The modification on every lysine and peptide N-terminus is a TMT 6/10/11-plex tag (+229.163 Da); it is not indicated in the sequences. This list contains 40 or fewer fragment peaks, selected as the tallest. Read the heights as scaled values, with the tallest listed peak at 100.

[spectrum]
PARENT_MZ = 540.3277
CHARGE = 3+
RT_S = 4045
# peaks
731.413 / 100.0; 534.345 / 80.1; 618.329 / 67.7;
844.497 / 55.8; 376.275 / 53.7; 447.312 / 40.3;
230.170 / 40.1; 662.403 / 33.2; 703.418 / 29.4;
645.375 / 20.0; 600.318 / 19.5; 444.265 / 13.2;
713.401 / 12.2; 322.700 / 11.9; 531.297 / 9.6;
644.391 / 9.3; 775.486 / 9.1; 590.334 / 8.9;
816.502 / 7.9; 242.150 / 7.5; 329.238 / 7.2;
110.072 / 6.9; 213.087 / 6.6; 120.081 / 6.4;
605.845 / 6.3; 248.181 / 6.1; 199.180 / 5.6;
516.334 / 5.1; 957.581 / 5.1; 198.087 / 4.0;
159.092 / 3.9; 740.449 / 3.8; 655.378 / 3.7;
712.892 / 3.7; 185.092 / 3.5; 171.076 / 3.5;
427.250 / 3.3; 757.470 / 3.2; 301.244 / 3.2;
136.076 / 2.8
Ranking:
1) VDSSLLLQSAK, confident
Mods: only the fixed ones; Chemical formula: C66[13C]8H129N15[15N]2O22; Monoisotopic mass: 1617.9707 Da; Error: -5.8 ppm; Share of listed intensity explained: 90%; Protein match: Gamma-sarcoglycan (SGCG, F6WMD3); Position in protein: 117-127; Measured neutral mass: 1617.961 Da
Peak annotations: 230.17 -> whole tag; 242.15 -> LQ internal; 301.24 -> a1; 322.70 -> y4-H2O²⁺; 329.24 -> b1; 376.28 -> y1; 444.27 -> b2; 447.31 -> y2; 516.33 -> y3-H2O; 531.30 -> b3; 534.35 -> y3; 590.33 -> a4; 600.32 -> b4-H2O; 618.33 -> b4; 644.39 -> y4-H2O; 645.38 -> y4-NH3; 662.40 -> y4; 703.42 -> a5; 713.40 -> b5-H2O; 731.41 -> b5; 757.47 -> y5-H2O; 775.49 -> y5; 816.50 -> a6; 844.50 -> b6; 957.58 -> b7

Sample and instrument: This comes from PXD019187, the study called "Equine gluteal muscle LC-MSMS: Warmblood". The biological material was derived from Equus caballus. Proteolysis was carried out with trypsin. Run on Q Exactive HF.